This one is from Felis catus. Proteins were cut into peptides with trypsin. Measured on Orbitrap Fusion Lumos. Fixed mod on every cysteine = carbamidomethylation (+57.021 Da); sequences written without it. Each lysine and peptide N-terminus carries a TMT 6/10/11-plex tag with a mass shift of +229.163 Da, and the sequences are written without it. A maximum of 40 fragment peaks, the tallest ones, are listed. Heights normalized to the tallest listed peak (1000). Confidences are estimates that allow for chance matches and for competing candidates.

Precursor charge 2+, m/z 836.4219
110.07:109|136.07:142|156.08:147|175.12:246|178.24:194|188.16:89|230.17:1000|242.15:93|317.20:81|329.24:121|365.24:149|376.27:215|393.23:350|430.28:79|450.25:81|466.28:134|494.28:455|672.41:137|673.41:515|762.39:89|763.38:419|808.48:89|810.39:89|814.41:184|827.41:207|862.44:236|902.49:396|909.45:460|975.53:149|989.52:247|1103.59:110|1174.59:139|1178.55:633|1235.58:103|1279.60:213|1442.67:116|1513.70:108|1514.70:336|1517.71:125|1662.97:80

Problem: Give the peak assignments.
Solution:
| m/z | ion |
|---|---|
| 175.12 | y1 +R |
| 810.39 | y6 |
| 909.45 | y7 +V |
| 1178.55 | y10 +PGD |
| 1279.60 | y11 +T |
| 393.23 | b1 +Y |
| 494.28 | b2 +T |
| 763.38 | b5 +PGD |
| 862.44 | b6 +V |
| 975.53 | b7 +L |
| 1103.59 | b8 +Q |
| 365.24 | a1 |
| 466.28 | a2 |
| 827.41 | parent-H2O(2+) |
| 242.15 | int LQ |
| 136.07 | immonium Y |
| 230.17 | whole tag |

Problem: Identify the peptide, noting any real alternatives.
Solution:
  YTPGDVLQFSCR: 0.99